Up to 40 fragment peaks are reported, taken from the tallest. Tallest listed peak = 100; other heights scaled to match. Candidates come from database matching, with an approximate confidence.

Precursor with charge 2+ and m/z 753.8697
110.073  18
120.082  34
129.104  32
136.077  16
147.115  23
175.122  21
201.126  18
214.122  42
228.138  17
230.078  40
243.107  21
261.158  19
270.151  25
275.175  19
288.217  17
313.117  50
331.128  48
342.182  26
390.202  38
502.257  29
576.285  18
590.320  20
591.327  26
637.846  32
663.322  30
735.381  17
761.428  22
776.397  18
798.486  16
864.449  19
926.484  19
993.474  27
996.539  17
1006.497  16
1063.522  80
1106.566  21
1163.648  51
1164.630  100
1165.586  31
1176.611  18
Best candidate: DNTLGTEISWENK
Conf.: 99%
Error: +16.6 ppm; Explained intensity: 37%; Bonds covered: 10 of 12; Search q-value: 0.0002; From protein: Non-selective voltage-gated ion channel VDAC3 (VDAC3, Q9Y277); Organism: Homo sapiens; Specificity: one end was not made by the enzyme; Residues the ladder does not order: D1-N2, T6-E7
Assigned peaks:
- 129.104: y1-H2O
- 147.115: y1
- 230.078: b2
- 261.158: y2
- 313.117: b3-H2O
- 331.128: b3
- 390.202: y3
- 576.285: y4
- 663.322: y5
- 776.397: y6
- 1006.497: y8
- 1063.522: y9
- 1176.611: y10

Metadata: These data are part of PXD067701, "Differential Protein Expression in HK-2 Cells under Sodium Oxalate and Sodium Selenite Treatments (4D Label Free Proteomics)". The biological material was derived from Homo sapiens. Peptides were generated by digestion with trypsin. The mass spectrometer used was Q Exactive, with HCD as the fragmentation method.